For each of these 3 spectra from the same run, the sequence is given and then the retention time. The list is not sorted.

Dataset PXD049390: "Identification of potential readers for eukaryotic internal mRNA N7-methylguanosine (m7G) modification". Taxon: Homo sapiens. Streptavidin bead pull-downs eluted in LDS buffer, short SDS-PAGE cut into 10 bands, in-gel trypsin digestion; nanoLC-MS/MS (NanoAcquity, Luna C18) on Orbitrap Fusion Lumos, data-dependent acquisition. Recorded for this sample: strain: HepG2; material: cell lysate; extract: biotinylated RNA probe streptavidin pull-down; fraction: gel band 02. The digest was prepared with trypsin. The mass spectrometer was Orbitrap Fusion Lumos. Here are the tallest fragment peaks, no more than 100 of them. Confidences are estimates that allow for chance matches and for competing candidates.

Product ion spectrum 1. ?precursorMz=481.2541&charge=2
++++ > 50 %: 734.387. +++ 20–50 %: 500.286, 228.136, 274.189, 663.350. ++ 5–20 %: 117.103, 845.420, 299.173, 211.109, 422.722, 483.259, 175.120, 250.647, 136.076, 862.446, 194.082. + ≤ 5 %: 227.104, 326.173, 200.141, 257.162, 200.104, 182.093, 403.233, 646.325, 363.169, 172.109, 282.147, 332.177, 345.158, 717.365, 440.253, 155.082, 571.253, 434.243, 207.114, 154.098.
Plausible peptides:
1. VQAYPEVR - fairly confident, 90%
Fragment assignments:
| m/z | ion |
|---|---|
| 136.076 | immonium Y |
| 172.109 | internal-QA-CO |
| 175.120 | y1 |
| 200.104 | internal-QA |
| 200.141 | a2 |
| 211.109 | b2-NH3 |
| 227.104 | internal-PE |
| 228.136 | b2 |
| 250.647 | y4²⁺ |
| 257.162 | y2-NH3 |
| 274.189 | y2 |
| 282.147 | b3-NH3 |
| 299.173 | b3 |
| 326.173 | internal-PEV |
| 332.177 | y5²⁺ |
| 363.169 | internal-QAY |
| 403.233 | y3 |
| 422.722 | y7-H2O²⁺ |
| 483.259 | y4-NH3 |
| 500.286 | y4 |
| 646.325 | y5-NH3 |
| 663.350 | y5 |
| 717.365 | y6-NH3 |
| 734.387 | y6 |
| 845.420 | y7-NH3 |
| 862.446 | y7 |
Eluted at 18.4 min

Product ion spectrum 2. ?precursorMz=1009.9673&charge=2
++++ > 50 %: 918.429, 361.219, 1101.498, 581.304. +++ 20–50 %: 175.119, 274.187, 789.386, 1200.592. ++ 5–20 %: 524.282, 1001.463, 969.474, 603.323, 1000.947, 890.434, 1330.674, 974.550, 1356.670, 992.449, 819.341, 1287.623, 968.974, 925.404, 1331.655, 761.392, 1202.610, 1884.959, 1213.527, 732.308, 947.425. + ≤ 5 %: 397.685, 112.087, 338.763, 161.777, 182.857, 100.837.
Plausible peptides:
1. VAFERGEEPGKSC[Trioxidation]GYSVR - fairly confident, 90%
Fragment assignments:
| m/z | ion |
|---|---|
| 112.087 | immonium R-NH3 |
| 175.119 | y1 |
| 274.187 | y2 |
| 361.219 | y3 |
| 524.282 | y4 |
| 581.304 | y5 |
| 603.323 | b5 |
| 761.392 | a7 |
| 789.386 | b7 |
| 890.434 | a8 |
| 918.429 | b8 |
| 947.425 | y8 |
| 1101.498 | y10 |
| 1200.592 | b11 |
| 1287.623 | b12 |
Eluted at 16.8 min

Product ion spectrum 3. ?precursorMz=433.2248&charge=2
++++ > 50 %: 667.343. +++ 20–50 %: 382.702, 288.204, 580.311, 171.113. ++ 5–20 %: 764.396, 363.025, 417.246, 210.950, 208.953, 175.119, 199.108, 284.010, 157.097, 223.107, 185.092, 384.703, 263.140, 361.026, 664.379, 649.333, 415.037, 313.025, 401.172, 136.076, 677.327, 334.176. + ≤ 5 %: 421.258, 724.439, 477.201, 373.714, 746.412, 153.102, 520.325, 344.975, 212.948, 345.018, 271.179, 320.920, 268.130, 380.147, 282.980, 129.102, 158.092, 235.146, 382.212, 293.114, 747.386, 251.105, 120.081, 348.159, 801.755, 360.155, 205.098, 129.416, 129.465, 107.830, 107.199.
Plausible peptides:
1. TPSYEIR - confident, 99%
Fragment assignments:
| m/z | ion |
|---|---|
| 136.076 | immonium Y |
| 157.097 | internal-PS-CO |
| 158.092 | y1-NH3 |
| 171.113 | a2 |
| 175.119 | y1 |
| 185.092 | internal-PS |
| 199.108 | b2 |
| 223.107 | internal-SY-CO |
| 251.105 | internal-SY |
| 268.130 | b3-H2O |
| 271.179 | y2-NH3 |
| 288.204 | y2 |
| 293.114 | internal-YE |
| 334.176 | y5²⁺ |
| 348.159 | internal-PSY |
| 380.147 | internal-SYE |
| 382.702 | y6²⁺ |
| 417.246 | y3 |
| 477.201 | internal-PSYE |
| 580.311 | y4 |
| 649.333 | y5-H2O |
| 667.343 | y5 |
| 764.396 | y6 |
Eluted at 15.8 min